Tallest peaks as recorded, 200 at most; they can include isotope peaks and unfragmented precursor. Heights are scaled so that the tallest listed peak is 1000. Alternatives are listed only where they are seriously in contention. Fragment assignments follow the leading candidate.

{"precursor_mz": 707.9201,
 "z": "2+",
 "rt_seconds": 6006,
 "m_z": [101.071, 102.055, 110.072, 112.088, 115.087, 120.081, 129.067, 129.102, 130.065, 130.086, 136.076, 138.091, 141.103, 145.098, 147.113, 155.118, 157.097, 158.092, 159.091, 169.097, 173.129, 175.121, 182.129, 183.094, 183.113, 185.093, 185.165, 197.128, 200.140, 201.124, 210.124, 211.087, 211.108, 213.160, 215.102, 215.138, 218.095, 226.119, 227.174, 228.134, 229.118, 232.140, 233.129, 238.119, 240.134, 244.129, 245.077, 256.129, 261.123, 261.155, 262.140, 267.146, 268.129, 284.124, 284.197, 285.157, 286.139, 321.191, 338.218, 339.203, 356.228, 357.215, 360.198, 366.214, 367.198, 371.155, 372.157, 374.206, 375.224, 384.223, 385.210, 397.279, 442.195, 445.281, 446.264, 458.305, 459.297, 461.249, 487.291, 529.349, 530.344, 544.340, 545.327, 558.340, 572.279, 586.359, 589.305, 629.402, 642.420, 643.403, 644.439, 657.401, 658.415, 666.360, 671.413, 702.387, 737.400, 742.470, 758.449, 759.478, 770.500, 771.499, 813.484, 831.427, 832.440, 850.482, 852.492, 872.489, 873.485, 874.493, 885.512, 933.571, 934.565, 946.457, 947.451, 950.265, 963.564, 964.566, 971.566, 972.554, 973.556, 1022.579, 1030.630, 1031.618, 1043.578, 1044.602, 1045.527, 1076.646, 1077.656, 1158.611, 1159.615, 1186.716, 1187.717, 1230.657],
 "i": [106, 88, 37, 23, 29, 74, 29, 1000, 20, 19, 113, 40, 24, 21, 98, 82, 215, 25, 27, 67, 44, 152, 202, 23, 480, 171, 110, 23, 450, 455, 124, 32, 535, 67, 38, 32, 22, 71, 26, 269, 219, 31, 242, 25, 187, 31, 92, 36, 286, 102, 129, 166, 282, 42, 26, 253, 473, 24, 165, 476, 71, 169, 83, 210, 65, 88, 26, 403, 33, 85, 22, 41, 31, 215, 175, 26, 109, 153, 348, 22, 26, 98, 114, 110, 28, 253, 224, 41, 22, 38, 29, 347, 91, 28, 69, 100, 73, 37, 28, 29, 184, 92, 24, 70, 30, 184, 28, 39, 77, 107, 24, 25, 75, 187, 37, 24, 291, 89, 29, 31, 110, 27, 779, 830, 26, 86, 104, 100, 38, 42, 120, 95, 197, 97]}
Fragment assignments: 147.113 y(1) +K, 262.140 y(2) +N[+0.9840], 375.224 y(3) +L, 446.264 y(4) +A, 545.327 y(5) +V, 658.415 y(6) +L, 934.565 y(8) +YL, 1031.618 y(9) +P, 1187.717 y(11) +GV, 228.134 b(2) +QV, 285.157 b(3) +G, 384.223 b(4) +V, 129.102 y(1)-H2O, 130.086 y(1)-NH3, 244.129 y(2)-H2O, 357.215 y(3)-H2O, 210.124 b(2)-H2O, 211.108 b(2)-NH3, 267.146 b(3)-H2O, 268.129 b(3)-NH3, 366.214 b(4)-H2O, 367.198 b(4)-NH3, 852.492 b(8)-H2O, 101.071 a(1), 200.140 a(2), 356.228 a(4), 284.197 internal-LVA, 374.206 internal-PYL, 397.279 internal-LLVA, 487.291 internal-PYLL, 586.359 internal-PYLLV, 657.401 internal-PYLLVA, 136.076 imm. Y
Top candidate: QVGVPYLLVALN[+0.9840]K
Conf.: high, 98%
Mods: deamidation on N12; Theoretical neutral mass: 1413.8232 Da; Precursor mass error: +1.8 ppm; Explained intensity: 41%; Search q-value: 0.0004; Measured neutral mass: 1413.826 Da; Order not fixed by the main ion series: Q1-V2, Y6-L7

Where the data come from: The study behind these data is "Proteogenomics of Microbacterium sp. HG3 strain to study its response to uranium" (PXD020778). Species of origin: Microbacterium sp. Peptides were generated by digestion with trypsin. Data were collected on Q Exactive HF.